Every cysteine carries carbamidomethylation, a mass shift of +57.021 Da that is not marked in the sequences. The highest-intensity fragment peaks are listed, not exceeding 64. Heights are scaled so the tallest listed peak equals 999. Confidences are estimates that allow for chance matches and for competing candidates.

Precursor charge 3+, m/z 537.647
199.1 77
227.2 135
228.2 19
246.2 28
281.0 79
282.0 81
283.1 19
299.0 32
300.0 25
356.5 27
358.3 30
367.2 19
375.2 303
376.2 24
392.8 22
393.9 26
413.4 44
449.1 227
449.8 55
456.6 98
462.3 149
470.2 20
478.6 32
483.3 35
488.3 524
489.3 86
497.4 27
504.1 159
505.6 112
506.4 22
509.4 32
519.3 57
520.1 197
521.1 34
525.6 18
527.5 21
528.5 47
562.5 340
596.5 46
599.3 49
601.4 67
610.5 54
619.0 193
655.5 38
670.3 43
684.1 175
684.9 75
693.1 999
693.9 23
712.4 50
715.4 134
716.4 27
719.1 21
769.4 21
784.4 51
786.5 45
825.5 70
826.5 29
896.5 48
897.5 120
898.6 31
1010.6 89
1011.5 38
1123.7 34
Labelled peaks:
246.2,y2 +AR
375.2,y3 +E
488.3,y4 +I
601.4,y5 +L
715.4,y6 +N
786.5,y7 +A
393.9,y7++
693.1,y13++
227.2,b2 +II
655.5,b6
712.4,b7 +G
825.5,b8 +L
413.4,b8++
896.5,b9 +A
449.1,b9++
1010.6,b10 +N
505.6,b10++
1123.7,b11 +L
562.5,b11++
619.0,b12++ +I
719.1,b14++ +EA
769.4,y7-NH3
199.1,a2
376.2,y3 13C
489.3,y4 13C
716.4,y6 13C
826.5,b8 13C
1011.5,b10 13C
Leading candidate: IIPAM[Oxidation]LGLANLIEAR
Confidence in the match: 99%
Formula: C72H127N19O20S | Theoretical neutral mass: 1609.9225 Da | Matched intensity: 65% | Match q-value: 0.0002 | Organism: Mycobacterium tuberculosis

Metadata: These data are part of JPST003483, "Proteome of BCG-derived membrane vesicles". The sample was taken from Mycobacterium tuberculosis variant bovis BCG. The sample: strain: BCG; material: membrane vesicles; extract: SDS-PAGE in-gel tryptic digest. The digest was prepared with trypsin. The instrument was LTQ Orbitrap Velos Pro. The fragment scans are low resolution (about ±0.5 m/z).